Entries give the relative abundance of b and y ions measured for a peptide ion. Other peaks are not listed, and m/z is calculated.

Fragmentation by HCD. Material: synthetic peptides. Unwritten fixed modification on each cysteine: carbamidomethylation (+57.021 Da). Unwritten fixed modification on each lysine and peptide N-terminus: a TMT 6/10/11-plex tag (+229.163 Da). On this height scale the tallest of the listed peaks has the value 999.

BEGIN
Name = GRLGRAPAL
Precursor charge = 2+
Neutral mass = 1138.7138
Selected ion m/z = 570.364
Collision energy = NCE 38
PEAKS
[203.14] 91 y_2
[287.19] 91 b_1
[300.19] 818 y_3
[371.23] 272 y_4
[385.25] 999 b_5++
[420.77] 545 b_6++
[443.29] 363 b_2
[469.30] 182 b_7++
[504.82] 545 b_8++
[527.33] 91 y_5
[584.35] 363 y_6
[613.40] 182 b_4
[697.44] 454 y_7
END

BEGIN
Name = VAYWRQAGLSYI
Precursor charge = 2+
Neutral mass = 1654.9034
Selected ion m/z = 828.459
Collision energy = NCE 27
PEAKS
[132.10] 20 y_1
[295.17] 150 y_2
[329.24] 470 b_1
[382.20] 70 y_3
[400.28] 210 b_2
[517.29] 80 b_6++
[552.81] 90 b_7++
[563.34] 170 b_3
[581.32] 70 b_8++
[637.86] 330 b_9++
[681.38] 529 b_10++
[749.42] 180 b_4
[751.40] 40 y_7
[762.91] 999 b_11++
[905.52] 60 b_5
[907.50] 70 y_8
[1093.58] 70 y_9
[1104.62] 40 b_7
[1274.72] 80 b_9
[1327.68] 310 y_11
[1361.75] 40 b_10
END

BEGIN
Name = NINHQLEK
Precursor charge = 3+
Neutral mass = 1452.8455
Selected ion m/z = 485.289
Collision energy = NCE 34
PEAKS
[344.21] 130 b_1
[354.70] 589 b_4++
[376.28] 430 y_1
[418.73] 809 b_5++
[442.26] 140 y_5++
[457.30] 200 b_2
[475.27] 100 b_6++
[505.32] 889 y_2
[539.80] 60 b_7++
[571.34] 979 b_3
[618.40] 999 y_3
[708.40] 440 b_4
[746.46] 270 y_4
END

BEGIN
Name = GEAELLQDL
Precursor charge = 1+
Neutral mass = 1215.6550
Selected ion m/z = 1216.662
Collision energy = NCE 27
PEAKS
[287.19] 30 b_1
[375.19] 20 y_3
[416.23] 170 b_2
[487.27] 170 b_3
[488.27] 10 y_4
[616.31] 589 b_4
[729.40] 829 b_5
[842.48] 999 b_6
[970.54] 629 b_7
[1085.57] 939 b_8
END

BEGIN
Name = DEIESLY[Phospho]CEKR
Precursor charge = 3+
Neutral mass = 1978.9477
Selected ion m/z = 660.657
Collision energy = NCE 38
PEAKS
[175.12] 729 y_1
[266.69] 999 y_2++
[331.21] 130 y_3++
[345.20] 569 b_1
[411.23] 170 y_4++
[474.24] 629 b_2
[532.38] 110 y_2
[532.74] 110 y_5++
[587.32] 430 b_3
[589.29] 90 y_6++
[632.80] 639 y_7++
[697.32] 130 y_8++
[716.37] 629 b_4
[753.86] 250 y_9++
[803.40] 480 b_5
[818.39] 160 y_10++
[821.45] 60 y_4
[903.43] 470 b_10++
[916.48] 210 b_6
[1064.48] 40 y_5
[1159.51] 70 b_7
[1177.56] 20 y_6
[1264.60] 40 y_7
[1448.59] 60 b_9
END

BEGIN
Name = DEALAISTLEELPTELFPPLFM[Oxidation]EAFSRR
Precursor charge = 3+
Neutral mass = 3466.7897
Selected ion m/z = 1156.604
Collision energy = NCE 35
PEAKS
[175.12] 285 y_1
[318.68] 71 y_5++
[331.22] 36 y_2
[345.20] 250 b_1
[383.20] 36 y_6++
[474.24] 285 b_2
[545.28] 357 b_3
[636.36] 143 y_5
[658.36] 535 b_4
[683.85] 178 y_11++
[729.40] 999 b_5
[757.38] 36 y_12++
[813.93] 36 y_13++
[842.48] 785 b_6
[929.51] 285 b_7
[977.50] 71 y_16++
[1030.56] 178 b_8
[1034.04] 71 y_17++
[1143.65] 107 b_9
[1272.69] 250 b_10
[1366.69] 71 y_11
[1401.73] 392 b_11
[1514.82] 285 b_12
END

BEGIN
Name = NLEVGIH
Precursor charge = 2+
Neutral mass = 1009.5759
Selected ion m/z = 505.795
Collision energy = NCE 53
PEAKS
[156.08] 999 y_1
[269.16] 10 y_2
[344.21] 649 b_1
[457.30] 300 b_2
[586.34] 390 b_3
[685.41] 30 b_4
[742.43] 10 b_5
END

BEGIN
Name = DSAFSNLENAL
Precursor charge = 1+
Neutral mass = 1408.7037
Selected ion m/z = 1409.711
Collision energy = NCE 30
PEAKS
[345.20] 290 b_1
[432.23] 170 b_2
[503.27] 360 b_3
[650.33] 599 b_4
[673.35] 20 y_6
[737.37] 400 b_5
[760.38] 20 y_7
[851.41] 699 b_6
[964.49] 789 b_7
[1065.52] 150 y_10
[1093.54] 999 b_8
[1207.58] 689 b_9
[1278.62] 849 b_10
END